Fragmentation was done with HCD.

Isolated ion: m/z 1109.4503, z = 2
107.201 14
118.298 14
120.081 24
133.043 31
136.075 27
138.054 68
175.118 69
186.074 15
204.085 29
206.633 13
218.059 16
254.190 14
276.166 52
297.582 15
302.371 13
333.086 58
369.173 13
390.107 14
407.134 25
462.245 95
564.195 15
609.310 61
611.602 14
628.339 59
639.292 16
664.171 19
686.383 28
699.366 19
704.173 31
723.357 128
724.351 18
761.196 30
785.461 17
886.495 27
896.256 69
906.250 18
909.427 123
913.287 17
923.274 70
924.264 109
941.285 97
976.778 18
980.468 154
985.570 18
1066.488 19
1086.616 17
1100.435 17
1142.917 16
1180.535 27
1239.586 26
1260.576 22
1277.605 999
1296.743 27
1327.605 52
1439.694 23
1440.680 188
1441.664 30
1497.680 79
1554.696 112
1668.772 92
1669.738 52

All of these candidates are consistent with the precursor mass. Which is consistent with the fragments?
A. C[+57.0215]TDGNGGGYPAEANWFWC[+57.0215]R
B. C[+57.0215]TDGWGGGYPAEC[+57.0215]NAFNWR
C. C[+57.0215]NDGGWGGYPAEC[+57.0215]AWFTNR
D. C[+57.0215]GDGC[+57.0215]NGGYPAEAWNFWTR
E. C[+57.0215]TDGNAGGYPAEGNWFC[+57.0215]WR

The answer is D, C[+57.0215]GDGC[+57.0215]NGGYPAEAWNFWTR.

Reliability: 0.99
Peak identities:
F immonium: 120.081
a1: 133.043
Y immonium: 136.075
y1: 175.118
b2: 218.059
y2: 276.166
b3: 333.086
internal PAEA: 369.173
b4: 390.107
y3: 462.245
y4: 609.310
b6: 664.171
b7-NH3: 704.173
y5: 723.357
b8-NH3: 761.196
y6: 909.427
a9: 913.287
b9-H2O: 923.274
b9-NH3: 924.264
b9: 941.285
y7: 980.468
precursor-H2O++: 1100.435
y9: 1180.535
y10-NH3: 1260.576
y10: 1277.605
y11: 1440.680
y12: 1497.680
y13: 1554.696
y14: 1668.772